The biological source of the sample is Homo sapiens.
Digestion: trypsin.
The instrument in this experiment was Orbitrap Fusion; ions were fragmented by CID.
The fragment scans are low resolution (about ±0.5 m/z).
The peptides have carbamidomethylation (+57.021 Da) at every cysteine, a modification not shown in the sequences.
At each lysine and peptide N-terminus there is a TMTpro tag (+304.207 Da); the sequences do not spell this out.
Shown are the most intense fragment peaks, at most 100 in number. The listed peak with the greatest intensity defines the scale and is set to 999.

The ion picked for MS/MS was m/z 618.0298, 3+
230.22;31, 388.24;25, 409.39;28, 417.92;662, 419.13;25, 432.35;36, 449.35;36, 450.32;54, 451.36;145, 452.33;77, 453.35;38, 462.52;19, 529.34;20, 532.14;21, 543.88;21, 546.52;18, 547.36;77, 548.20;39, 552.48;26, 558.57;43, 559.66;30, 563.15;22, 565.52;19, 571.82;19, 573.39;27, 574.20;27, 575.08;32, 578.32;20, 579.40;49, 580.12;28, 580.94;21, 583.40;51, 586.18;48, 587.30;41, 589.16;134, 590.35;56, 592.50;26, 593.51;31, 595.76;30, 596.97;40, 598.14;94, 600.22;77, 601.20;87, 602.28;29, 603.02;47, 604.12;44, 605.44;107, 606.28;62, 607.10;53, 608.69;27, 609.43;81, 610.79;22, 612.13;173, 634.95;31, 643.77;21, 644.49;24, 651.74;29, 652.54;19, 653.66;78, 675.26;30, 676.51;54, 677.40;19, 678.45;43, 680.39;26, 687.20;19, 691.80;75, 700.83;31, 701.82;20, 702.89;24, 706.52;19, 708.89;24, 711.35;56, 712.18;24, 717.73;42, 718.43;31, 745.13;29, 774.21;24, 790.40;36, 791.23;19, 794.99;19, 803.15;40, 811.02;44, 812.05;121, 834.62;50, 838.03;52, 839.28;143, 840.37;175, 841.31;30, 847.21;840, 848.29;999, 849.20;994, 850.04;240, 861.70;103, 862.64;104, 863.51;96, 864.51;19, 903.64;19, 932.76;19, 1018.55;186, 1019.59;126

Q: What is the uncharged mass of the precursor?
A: A neutral mass of 1851.068 Da follows from (m/z − 1.00728) × 3.

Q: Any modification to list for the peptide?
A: No, there is none to report.

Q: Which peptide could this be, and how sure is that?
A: LEENIDNIKR
How sure: firm

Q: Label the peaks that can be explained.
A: 417.92 [y4++]; 547.36 [b2]; 589.16 [y7++]; 612.13 [prec-H2O+++]; 676.51 [b3]; 677.40 [b3 isotope]; 790.40 [b4]; 791.23 [b4 isotope]; 834.62 [y4]; 839.28 [b9++]; 1018.55 [b6]; 1019.59 [b6 isotope]

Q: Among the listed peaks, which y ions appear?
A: y4 and y7.

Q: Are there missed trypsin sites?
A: The chain stayed uncut after K9, which makes 1.

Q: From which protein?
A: DNA repair protein RAD50 (RAD50, Q92878), residues 1060 to 1069.